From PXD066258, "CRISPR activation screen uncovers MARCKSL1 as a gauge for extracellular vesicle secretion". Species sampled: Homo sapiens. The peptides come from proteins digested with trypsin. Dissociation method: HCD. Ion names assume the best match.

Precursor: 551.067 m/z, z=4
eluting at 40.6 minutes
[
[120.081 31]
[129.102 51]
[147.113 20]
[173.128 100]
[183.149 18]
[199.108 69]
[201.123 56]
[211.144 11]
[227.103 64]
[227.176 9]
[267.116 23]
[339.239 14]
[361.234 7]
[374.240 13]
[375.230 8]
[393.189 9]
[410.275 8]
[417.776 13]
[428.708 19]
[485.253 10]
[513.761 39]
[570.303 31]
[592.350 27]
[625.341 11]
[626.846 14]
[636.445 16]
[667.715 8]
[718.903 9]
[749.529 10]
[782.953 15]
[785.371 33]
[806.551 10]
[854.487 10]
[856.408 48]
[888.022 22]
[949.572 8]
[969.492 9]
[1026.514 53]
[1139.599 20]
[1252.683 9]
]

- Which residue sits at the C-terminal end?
  K, lysine.

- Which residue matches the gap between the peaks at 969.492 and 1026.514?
  gap=57.022; residue=glycine (G); residue mass=57.021

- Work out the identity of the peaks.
  173.13,a_2
199.11,int PE-CO
227.10,int PE
201.12,b_2
1026.51,y_9
129.10,y_1-H2O
856.41,y_7
513.76,y_9^2+
785.37,y_6
570.30,y_10^2+
592.35,y_16^3+
888.02,y_16^2+
147.11,y_1
1139.60,y_10
428.71,y_7^2+
183.15,int PL-CO
636.45,int PLKALL
782.95,y_14^2+
339.24,int PLK
626.85,y_11^2+
374.24,y_3
625.34,y_5
211.14,int PL
485.25,y_8^2+
969.49,y_8
393.19,y_6^2+
227.18,int LL
1252.68,y_11
718.90,y_13^2+
410.28,int PLKA
667.72,y_18^3+
949.57,b_9

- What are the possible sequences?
  LSPEPLKALLLGLAC(cam)NHNLK
Reliability: 0.99

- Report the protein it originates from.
  F-actin-uncapping protein LRRC16A (CARMIL1, Q5VZK9), residues 436 to 455.

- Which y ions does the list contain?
  y1, y3, y5, y6, y7, y8, y9, y10, y11, y13, y14, y16 and y18.